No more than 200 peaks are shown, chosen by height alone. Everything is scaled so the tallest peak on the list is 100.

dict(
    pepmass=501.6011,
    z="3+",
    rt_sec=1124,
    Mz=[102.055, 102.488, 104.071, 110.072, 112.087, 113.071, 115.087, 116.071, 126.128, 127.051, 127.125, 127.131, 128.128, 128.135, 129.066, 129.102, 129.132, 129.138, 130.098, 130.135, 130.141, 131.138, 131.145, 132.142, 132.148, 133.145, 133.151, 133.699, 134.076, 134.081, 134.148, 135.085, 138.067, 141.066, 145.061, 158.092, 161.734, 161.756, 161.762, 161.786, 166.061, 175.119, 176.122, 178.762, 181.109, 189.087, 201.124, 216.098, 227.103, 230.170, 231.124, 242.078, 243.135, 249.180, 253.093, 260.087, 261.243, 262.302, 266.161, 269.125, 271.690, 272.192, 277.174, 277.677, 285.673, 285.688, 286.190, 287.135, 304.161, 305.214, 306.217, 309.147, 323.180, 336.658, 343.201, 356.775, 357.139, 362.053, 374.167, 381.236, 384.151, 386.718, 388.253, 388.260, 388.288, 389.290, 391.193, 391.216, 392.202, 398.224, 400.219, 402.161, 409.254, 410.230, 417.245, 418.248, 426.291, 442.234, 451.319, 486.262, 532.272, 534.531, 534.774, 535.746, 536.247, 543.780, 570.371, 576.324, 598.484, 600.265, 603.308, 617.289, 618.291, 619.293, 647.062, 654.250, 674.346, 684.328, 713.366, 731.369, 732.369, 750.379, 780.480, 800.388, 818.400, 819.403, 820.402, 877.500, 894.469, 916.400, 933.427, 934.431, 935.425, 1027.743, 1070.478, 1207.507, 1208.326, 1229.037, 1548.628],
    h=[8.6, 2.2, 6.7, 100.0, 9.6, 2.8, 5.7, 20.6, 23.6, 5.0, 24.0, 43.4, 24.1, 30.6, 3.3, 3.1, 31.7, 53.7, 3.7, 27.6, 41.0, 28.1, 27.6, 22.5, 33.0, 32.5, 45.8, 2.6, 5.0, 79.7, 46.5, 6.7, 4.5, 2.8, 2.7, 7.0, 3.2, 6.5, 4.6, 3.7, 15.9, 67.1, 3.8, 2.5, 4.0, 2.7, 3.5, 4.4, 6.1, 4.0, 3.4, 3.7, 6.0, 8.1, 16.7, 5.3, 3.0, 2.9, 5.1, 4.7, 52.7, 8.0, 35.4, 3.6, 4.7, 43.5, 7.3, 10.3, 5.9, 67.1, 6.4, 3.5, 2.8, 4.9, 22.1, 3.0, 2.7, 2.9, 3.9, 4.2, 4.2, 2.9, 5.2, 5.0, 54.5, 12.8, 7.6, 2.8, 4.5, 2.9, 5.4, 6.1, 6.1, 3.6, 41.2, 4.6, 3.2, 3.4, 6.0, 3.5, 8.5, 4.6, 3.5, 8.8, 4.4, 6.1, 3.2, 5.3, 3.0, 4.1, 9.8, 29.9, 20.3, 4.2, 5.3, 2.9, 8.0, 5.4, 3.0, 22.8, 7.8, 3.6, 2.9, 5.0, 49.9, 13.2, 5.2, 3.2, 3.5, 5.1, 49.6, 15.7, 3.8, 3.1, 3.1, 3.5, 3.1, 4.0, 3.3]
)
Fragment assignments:
immonium E 102.055
immonium H 110.072
immonium R-NH3 112.087
tag reporter 126.128
int(SG-H2O) 127.051
tag reporter 127.125
tag reporter 127.131
tag reporter 128.128
tag reporter 128.135
int(GA) 129.066
tag reporter 129.132
tag reporter 129.138
tag reporter 130.135
tag reporter 130.141
tag reporter 131.138
tag reporter 131.145
tag reporter 132.142
tag reporter 132.148
tag reporter 133.145
tag reporter 133.151
tag reporter 134.148
int(SG) 145.061
y(1)-NH3+ 158.092
y(1)+ 175.119
y(1)+ isotope 176.122
int(SGA) 216.098
int(DSG-H2O) 242.078
int(LE) 243.135
int(HD) 253.093
int(DSG) 260.087
b(2)-NH3++ 277.174
b(2)-NH3++ isotope 277.677
b(2)++ 285.688
b(2)++ isotope 286.190
y(2)-NH3+ 287.135
y(2)+ 304.161
whole tag 305.214
whole tag isotope 306.217
b(3)++ 343.201
b(4)++ 386.718
y(3)-NH3+ 400.219
y(3)+ 417.245
y(3)+ isotope 418.248
b(6)-NH3++ 442.234
b(7)++ 486.262
y(4)+ 532.272
b(8)-H2O++ 534.774
y(10)++ 535.746
y(10)++ isotope 536.247
b(8)++ 543.780
b(2)+ 570.371
y(5)+ 603.308
y(6)+ 674.346
y(7)+ 731.369
y(7)+ isotope 732.369
y(8)-H2O+ 800.388
y(8)+ 818.400
y(8)+ isotope 819.403
y(8)+ 2nd isotope 820.402
y(9)-NH3+ 916.400
y(9)+ 933.427
y(9)+ isotope 934.431
y(10)+ 1070.478
Proposed peptide: (tmtpro)-KHDSGAADLER
Confidence in the match: probable, 95%
PTMs: a TMTpro tag on the N-terminus
Molecular formula: C56[13C]7H104N18[15N]2O22
Monoisotopic mass: 1501.7810 Da
Share of listed intensity explained: 69%
Protein match: Huntingtin-interacting protein K (HYPK, Q9NX55)
Protein positions: 27-37
Order not fixed by the main ion series: none

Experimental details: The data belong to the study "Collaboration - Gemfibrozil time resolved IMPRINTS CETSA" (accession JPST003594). Organism(s): Homo sapiens. Digestion protease: trypsin. The measurements used Q Exactive as the mass spectrometer and HCD for fragmentation.